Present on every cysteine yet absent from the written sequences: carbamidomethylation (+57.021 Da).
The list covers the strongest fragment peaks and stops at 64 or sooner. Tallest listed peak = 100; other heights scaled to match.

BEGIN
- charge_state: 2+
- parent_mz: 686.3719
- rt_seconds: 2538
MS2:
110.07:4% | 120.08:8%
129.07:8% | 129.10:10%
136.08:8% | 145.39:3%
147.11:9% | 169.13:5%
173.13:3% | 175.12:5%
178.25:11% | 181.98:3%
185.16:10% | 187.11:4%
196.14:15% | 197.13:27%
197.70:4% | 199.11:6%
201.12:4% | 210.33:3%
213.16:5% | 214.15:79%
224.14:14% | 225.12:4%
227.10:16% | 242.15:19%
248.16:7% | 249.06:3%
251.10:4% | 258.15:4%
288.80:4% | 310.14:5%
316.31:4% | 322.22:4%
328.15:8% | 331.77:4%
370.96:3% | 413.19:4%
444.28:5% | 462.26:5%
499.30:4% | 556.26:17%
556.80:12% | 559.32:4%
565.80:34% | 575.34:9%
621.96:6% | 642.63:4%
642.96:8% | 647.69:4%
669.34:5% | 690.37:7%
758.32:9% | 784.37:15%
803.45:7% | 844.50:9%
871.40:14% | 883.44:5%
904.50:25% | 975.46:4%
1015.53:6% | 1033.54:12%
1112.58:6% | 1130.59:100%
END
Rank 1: QIPETLDIDVTK
Conf.: secure
Next best: none in contention
Mods: none
Formula: C60H102N14O22
Precursor mass error: -0.0 ppm
Share of listed intensity explained: 63%
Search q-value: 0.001
Species: Prevotella intermedia
Measured neutral mass: 1370.729 Da
Specificity: one end was not made by the enzyme
Annotated peaks:
147.11,y1
248.16,y2
462.26,y4
575.34,y5
690.37,y6
803.45,y7
904.50,y8
1033.54,y9
1130.59,y10
565.80,y10++
242.15,b2
129.10,y1-H2O
1015.53,y9-H2O
1112.58,y10-H2O
556.80,y10-H2O++
224.14,b2-H2O
225.12,b2-NH3
214.15,a2
173.13,int VT-CO
199.11,int PE-CO
201.12,int VT
227.10,int PE
310.14,int PET-H2O
328.15,int PET
556.26,int PETLD

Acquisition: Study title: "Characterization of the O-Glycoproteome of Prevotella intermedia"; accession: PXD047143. Organism: Prevotella intermedia ATCC 25611 = DSM 20706. Protein digestion was performed with trypsin. For these measurements the instrument was Orbitrap Fusion Lumos.